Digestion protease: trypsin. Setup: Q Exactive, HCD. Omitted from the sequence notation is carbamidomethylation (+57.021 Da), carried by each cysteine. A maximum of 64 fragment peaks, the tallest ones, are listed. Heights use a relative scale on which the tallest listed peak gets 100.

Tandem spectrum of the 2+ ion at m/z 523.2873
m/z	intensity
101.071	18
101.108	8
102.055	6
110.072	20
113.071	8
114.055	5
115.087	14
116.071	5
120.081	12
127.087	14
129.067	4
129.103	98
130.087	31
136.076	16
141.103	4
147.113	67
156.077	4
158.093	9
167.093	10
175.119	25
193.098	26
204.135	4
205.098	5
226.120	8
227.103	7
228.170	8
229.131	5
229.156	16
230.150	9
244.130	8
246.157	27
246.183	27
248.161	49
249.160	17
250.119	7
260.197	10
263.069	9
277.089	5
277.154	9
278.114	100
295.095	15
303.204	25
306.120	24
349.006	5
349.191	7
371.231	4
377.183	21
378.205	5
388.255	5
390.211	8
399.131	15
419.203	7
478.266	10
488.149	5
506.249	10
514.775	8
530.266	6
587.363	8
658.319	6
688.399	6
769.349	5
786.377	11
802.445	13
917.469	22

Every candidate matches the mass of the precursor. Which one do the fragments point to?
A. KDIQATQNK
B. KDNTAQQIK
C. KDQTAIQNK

B
Matching the b and y ions to the spectrum gives 4 for A, 10 for B and 4 for C.

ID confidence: confident, 99%
Peak annotations: 147.113 y1; 260.197 y2; 388.255 y3; 688.399 y6; 802.445 y7; 917.469 y8; 244.130 b2; 530.266 b5; 658.319 b6; 786.377 b7; 129.103 y1-H2O; 130.087 y1-NH3; 371.231 y3-NH3; 226.120 b2-H2O; 227.103 b2-NH3; 769.349 b7-NH3; 101.108 a1; 514.775 parent-NH3²⁺; 101.071 immonium Q